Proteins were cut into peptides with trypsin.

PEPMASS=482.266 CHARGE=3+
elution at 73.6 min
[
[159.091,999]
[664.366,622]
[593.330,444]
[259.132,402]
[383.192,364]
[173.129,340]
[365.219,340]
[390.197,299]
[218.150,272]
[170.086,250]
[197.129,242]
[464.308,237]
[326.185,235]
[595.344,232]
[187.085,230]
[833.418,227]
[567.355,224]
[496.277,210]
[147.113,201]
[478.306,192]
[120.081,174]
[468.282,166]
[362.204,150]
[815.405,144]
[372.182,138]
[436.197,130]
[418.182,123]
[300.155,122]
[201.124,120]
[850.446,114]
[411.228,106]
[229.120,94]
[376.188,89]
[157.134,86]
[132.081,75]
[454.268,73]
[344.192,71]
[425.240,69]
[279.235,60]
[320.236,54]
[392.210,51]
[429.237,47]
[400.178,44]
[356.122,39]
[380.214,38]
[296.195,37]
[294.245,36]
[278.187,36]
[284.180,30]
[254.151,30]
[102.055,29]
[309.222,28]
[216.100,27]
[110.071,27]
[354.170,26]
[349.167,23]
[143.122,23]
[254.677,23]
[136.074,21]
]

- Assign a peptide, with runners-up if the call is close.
  1. VPVEGIWADIFAK (confident)

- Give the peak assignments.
  102.055 immonium E
120.081 immonium F
147.113 y1
159.091 immonium W
197.129 b2
201.124 y2-NH3
218.150 y2
229.120 internal VE
278.187 b3-H2O
296.195 b3
300.155 internal EGI
365.219 y3
376.188 internal DIF
383.192 internal PVEG
425.240 b4
478.306 y4
496.277 internal PVEGI
593.330 y5
595.344 b6
664.366 y6
833.418 y7-NH3
850.446 y7

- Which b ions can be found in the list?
  b2, b3, b4 and b6.